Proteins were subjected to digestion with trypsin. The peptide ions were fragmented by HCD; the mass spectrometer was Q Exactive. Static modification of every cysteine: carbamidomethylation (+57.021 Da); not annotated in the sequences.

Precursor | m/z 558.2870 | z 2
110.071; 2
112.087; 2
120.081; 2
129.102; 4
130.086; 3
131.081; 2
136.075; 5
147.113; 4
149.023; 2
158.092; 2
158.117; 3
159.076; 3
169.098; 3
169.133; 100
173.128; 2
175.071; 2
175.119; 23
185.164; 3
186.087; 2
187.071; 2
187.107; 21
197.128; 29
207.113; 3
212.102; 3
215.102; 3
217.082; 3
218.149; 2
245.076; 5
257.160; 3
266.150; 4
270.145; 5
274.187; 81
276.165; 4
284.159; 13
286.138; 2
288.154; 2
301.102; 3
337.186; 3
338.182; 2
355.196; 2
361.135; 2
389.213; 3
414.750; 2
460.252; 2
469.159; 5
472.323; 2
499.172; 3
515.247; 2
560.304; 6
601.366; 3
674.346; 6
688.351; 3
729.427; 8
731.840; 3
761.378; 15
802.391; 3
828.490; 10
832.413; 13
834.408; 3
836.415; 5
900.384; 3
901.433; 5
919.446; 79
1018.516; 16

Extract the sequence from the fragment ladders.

The precursor ion (m/z 558.2870, charge 2+) has a neutral mass of 1114.559 Da.

y ions: C-terminus first, starting mass water plus a proton (19.018):
y1 175.119: +156.101 = R
y2 274.187: +99.068 = V
y3 389.213: +115.026 = D
y4 460.252: +71.039 = A
y6 674.346: +214.094 = a gap consistent with D + V
y7 761.378: +87.032 = S
y8 832.413: +71.035 = A
y9 919.446: +87.033 = S
y10 1018.516: +99.070 = V
Subtracting the last y ion from MH+: 97.05 = P

b series, read from the N-terminus, starting from a proton (1.007):
b2 197.128: +196.121 = a gap consistent with P + V
b3 284.159: +87.031 = S
b4 355.196: +71.037 = A

So far the sequence reads PVSAS[gap 214.094]ADVR, with masses in place of the unread parts.

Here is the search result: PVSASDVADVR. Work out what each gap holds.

DV weighs 214.095, for the gap of 214.094.
Whole peptide: calculated 1114.562 Da, measured 1114.559.

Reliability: very high
Peak assignments:
* 112.087 = immonium R-NH3
* 131.081 = SA-CO internal
* 158.092 = y1-NH3
* 159.076 = SA internal
* 169.098 = VS-H2O internal
* 169.133 = a2
* 175.119 = y1
* 187.071 = AD internal
* 187.107 = VS internal
* 197.128 = b2
* 215.102 = DV internal
* 257.160 = y2-NH3
* 266.150 = b3-H2O
* 274.187 = y2
* 284.159 = b3
* 286.138 = DVA internal
* 337.186 = b4-H2O
* 355.196 = b4
* 361.135 = SASD internal
* 389.213 = y3
* 460.252 = y4
* 674.346 = y6
* 761.378 = y7
* 832.413 = y8
* 901.433 = y9-H2O
* 919.446 = y9
* 1018.516 = y10